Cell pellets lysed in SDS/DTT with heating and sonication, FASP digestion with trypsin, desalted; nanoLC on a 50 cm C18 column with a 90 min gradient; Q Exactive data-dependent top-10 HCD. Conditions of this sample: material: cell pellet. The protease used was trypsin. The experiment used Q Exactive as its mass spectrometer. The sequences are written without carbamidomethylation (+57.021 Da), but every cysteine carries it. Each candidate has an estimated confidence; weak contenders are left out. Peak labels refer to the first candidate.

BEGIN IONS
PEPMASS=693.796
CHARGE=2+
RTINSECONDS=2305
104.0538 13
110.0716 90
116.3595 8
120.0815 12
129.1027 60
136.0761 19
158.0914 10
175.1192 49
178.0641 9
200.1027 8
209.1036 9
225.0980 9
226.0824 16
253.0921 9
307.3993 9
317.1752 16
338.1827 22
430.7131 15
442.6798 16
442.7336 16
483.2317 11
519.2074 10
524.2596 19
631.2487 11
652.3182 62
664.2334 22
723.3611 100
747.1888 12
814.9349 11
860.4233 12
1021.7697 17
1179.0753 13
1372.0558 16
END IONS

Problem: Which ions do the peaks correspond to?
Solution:
175.1192  y1
338.1827  y2
524.2596  y3
652.3182  y4
723.3611  y5
860.4233  y6
430.7131  y6++
226.0824  b2
664.2334  b6
158.0914  y1-NH3
200.1027  int AQ
209.1036  int HA
225.0980  int DH-CO
253.0921  int DH
110.0716  Imm-H
136.0761  Imm-Y

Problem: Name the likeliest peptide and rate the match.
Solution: (-17.03)-QNADDHAQWYR (99%)

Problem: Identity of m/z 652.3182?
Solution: That peak, m/z 652.3182, is y4: the last 4 residues (QWYR), charge 1+.